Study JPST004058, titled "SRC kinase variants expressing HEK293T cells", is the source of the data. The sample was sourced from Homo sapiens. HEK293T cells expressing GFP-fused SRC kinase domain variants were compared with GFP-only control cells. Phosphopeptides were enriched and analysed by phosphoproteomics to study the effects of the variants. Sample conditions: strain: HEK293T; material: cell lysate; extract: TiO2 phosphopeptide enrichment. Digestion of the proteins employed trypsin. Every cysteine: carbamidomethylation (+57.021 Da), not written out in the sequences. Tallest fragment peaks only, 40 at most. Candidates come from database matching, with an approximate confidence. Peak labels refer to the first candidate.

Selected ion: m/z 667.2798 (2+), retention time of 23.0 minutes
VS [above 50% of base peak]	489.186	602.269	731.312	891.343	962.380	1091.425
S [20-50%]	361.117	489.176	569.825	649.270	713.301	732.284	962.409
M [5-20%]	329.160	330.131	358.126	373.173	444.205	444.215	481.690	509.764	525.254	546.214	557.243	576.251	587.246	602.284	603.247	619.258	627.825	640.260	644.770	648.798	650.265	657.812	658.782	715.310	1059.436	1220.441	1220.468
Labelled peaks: 330.131 = internal EEA, 361.117 = internal EAC, 481.690 = y7++, 489.186 = y3, 546.214 = y8++, 602.269 = y4, 603.247 = b5, 713.301 = y5-H2O, 731.312 = y5, 732.284 = b6, 891.343 = y6, 962.380 = y7, 1091.425 = y8, 1220.468 = y9
Proposed peptides:
- IEEACEIY[Phospho]AR	secure, 99%
PTMs: phosphorylation on Y8
Elemental formula: C53H85N14O22PS
Calculated mass: 1332.5421 Da
Explained intensity: 59%
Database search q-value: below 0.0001
Protein: Alpha-soluble NSF attachment protein (NAPA, P54920)
Location: 38-47
Measured neutral mass: 1332.545 Da